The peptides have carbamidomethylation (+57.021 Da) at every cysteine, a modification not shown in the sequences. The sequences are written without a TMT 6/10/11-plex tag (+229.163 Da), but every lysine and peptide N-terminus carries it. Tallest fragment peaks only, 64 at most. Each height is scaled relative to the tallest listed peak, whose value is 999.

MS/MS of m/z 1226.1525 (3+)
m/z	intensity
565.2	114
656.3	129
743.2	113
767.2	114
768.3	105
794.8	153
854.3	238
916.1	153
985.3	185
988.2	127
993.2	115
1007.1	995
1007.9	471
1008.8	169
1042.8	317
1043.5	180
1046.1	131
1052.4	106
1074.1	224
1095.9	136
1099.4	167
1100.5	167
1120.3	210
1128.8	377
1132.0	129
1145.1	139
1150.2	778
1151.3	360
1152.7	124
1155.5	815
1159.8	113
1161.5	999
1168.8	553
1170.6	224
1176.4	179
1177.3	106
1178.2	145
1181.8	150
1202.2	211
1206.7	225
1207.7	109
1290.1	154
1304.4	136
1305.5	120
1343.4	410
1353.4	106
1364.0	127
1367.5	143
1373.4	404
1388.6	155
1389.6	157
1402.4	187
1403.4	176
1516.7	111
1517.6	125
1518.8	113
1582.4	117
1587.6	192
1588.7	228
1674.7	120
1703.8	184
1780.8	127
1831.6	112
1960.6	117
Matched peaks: y4 at 565.2; y6 at 767.2; y7 at 854.3; y9 at 1150.2; y11 at 1402.4; y15²⁺ at 988.2; y18²⁺ at 1145.1; y19²⁺ at 1202.2; b4 at 656.3; b5 at 743.2; b7 at 985.3; b8 at 1099.4; b11 at 1388.6; b12 at 1516.7; b13 at 1587.6; b15²⁺ at 916.1; y11-H3PO4 at 1304.4; y18-H3PO4²⁺ at 1095.9; b18-H2O²⁺ at 1128.8; y9 M+1 at 1151.3; y11-H3PO4 M+1 at 1305.5; b11 M+1 at 1389.6; y11 M+1 at 1403.4; b12 M+1 at 1517.6; b13 M+1 at 1588.7
Interpretation: TPDLSNQNSSDQANEEWET[Phospho]AS[Phospho]ESSDFNER, about even, 55%; alternatively TPDLSNQNSSDQANEEWETAS[Phospho]ES[Phospho]SDFNER, less likely, 15%; alternatively TPDLSNQNSSDQANEEWET[Phospho]ASES[Phospho]SDFNER, less likely, 15%; alternatively TPDLSNQNSSDQANEEWETAS[Phospho]ESS[Phospho]DFNER, less likely, 5%
The doubt is over which residue is modified.
Protein match: Protein PRRC2C (PRRC2C, Q9Y520); Organism: Homo sapiens

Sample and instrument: Material from Homo sapiens was analysed. Experimental condition: strain: HEK293T; material: cells; extract: phosphopeptide enrichment (Fe-NTA); fraction: 2. Digested with trypsin. The fragmentation method was CID, and the measurements were made on Orbitrap Fusion Lumos. Fragment m/z values are accurate only to about 0.5.